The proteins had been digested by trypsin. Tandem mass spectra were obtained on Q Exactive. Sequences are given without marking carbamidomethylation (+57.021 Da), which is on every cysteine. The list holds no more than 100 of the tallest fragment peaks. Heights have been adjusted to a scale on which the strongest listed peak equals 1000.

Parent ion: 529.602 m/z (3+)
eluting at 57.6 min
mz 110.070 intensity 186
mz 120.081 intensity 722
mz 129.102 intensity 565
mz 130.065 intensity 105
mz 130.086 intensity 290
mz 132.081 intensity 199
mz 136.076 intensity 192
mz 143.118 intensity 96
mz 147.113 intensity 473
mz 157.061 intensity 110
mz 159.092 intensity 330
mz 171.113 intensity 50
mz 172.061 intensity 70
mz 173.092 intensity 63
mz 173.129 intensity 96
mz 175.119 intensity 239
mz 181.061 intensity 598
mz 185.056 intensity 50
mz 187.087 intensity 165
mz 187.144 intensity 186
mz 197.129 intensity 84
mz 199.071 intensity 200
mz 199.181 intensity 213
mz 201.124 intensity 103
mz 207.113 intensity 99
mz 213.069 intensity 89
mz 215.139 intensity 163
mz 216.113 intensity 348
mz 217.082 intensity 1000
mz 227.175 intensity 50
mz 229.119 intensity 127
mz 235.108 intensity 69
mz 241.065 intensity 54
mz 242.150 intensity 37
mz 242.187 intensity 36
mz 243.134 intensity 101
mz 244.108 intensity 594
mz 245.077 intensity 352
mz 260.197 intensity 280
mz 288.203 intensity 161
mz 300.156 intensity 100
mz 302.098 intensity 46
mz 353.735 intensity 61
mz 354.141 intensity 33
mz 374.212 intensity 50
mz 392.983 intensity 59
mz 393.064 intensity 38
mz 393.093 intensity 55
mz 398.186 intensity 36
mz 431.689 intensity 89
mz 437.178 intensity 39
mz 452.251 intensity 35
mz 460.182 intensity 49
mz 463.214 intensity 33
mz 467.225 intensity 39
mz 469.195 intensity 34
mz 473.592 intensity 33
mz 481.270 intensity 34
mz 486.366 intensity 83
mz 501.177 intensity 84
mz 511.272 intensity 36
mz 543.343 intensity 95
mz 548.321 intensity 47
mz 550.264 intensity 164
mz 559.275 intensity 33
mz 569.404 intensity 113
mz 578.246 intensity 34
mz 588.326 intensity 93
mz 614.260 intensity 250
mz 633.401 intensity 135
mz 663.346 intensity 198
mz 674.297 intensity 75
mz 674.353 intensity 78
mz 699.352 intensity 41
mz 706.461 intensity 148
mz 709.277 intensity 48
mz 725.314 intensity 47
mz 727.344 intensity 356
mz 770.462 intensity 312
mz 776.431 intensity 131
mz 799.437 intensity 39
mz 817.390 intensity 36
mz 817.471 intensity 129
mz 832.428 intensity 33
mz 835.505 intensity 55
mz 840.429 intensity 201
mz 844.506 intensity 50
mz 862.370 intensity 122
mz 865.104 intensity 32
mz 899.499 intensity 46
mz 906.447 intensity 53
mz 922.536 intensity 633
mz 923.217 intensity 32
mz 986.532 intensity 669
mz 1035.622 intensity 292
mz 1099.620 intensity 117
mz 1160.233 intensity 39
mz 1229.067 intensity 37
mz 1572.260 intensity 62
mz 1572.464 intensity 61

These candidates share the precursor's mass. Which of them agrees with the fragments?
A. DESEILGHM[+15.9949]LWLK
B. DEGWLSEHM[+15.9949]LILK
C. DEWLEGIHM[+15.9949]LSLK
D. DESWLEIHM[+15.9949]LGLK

Candidate B, DEGWLSEHM[+15.9949]LILK. Compare the matched b and y ions: 3 for A, 11 for B, 3 for C and 3 for D.

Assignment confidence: 99%
Peak labels:
m/z 217.082: a2
m/z 986.532: y8
m/z 922.536: y8-CH4SO
m/z 129.102: y1-H2O
m/z 147.113: y1
m/z 245.077: b2
m/z 159.092: imm(W)
m/z 770.462: y6
m/z 1035.622: y9-CH4SO
m/z 130.086: y1-NH3
m/z 260.197: y2
m/z 663.346: y11-NH3++
m/z 110.070: imm(H)
m/z 187.144: y3++
m/z 706.461: y6-CH4SO
m/z 633.401: y5
m/z 1099.620: y9
m/z 569.404: y5-CH4SO
m/z 501.177: int. SEHM[+15.9949]
m/z 486.366: y4
m/z 835.505: y7-CH4SO
m/z 374.212: int. M[+15.9949]LI
m/z 899.499: y7
m/z 302.098: b3
m/z 467.225: int. LSEH
m/z 398.186: int. HM[+15.9949]L
m/z 242.187: y2-H2O
m/z 511.272: int. HM[+15.9949]LI
m/z 354.141: int. SEH
Further peaks fit a co-eluting peptide: KDSIDDFSFPVHFDDNSK [z=4] - y4 463.214, b5 559.275, y5 578.246, b6 674.297, y6 725.314, y7 862.370